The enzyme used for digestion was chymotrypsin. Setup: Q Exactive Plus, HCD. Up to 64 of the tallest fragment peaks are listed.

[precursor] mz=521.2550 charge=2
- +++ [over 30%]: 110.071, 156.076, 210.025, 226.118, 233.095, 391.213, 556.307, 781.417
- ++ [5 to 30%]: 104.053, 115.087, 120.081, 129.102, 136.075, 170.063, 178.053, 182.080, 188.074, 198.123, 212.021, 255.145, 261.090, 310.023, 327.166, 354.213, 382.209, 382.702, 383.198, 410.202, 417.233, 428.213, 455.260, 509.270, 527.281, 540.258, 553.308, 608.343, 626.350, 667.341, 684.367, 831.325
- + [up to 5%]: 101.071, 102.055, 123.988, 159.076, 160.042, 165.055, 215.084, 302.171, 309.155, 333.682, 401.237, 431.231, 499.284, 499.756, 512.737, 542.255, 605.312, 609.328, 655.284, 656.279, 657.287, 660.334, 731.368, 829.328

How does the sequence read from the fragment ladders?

The neutral mass of the precursor (m/z 521.2550, 2+) is 1040.495 Da.

The y ladder begins at 19.018 (water plus a proton) and is read from the C-terminus:
y1 156.076: +137.058 = H
y2 255.145: +99.069 = V
y3 354.213: +99.068 = V
y4 455.260: +101.047 = T
y5 556.307: +101.047 = T
y6 684.367: +128.060 = Q
y7 781.417: +97.050 = P
Final y -> MH+: 260.09 = a gap that may be E + M (this step gives no order)

Putting the steps together: {260.09}PQTTVVH. This is not a full sequence.

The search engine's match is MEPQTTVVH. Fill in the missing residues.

ME weighs 260.083, for the gap of 260.09.
Its calculated mass is 1040.496 Da, and the precursor gives 1040.495.

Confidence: very strong, 99%
Annotated peaks: imm(Q) at 101.071; imm(E) at 102.055; imm(M) at 104.053; imm(H) at 110.071; y1+ at 156.076; internal-PQ-CO at 198.123; internal-PQ at 226.118; a2+ at 233.095; y2+ at 255.145; b2+ at 261.090; internal-TTV at 302.171; internal-PQT-H2O at 309.155; internal-PQT at 327.166; y6-H2O++ at 333.682; y3+ at 354.213; y7-H2O++ at 382.209; y7-NH3++ at 382.702; y7++ at 391.213; internal-TTVV at 401.237; internal-PQTT at 428.213; y4+ at 455.260; precursor-NH3++ at 512.737; internal-PQTTV at 527.281; y5+ at 556.307; internal-PQTTVV at 626.350; y6-NH3+ at 667.341; y6+ at 684.367; y7+ at 781.417